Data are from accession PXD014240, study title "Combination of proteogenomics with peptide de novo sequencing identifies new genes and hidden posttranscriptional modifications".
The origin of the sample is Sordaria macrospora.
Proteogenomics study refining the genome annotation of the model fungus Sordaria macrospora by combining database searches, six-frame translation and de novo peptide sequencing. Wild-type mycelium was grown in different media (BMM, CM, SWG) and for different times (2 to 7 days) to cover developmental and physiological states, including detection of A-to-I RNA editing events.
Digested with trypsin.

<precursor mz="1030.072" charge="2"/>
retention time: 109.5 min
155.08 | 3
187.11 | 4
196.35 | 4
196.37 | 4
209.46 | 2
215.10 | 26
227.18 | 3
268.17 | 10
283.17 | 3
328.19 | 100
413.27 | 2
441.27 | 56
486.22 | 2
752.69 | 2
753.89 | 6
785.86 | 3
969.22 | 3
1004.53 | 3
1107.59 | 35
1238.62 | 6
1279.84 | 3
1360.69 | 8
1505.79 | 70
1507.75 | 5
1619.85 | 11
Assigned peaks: y(9) at 1107.59, y(10) +M at 1238.62, y(13) +PGL at 1505.79, b(2) +DV at 215.10, b(3) +L at 328.19, b(4) +I at 441.27, a(2) at 187.11, a(4) at 413.27, PG internal at 155.08, LI internal at 227.18, IPG internal at 268.17
Sequence: DVLIIPGLMPIQSYQMIK
Chance of being right: 90%
Molecular formula: C95H159N21O25S2 | Share of listed intensity explained: 85% | Backbone bonds with an ion: 6 of 17 | From protein: MTHFR SAM-binding regulatory domain-containing protein (SMACR_06582, A0A8S8ZTK8) | Measured neutral mass: 2058.129 Da | Order not fixed by the main ion series: D1-V2, P6-L8, P10-K18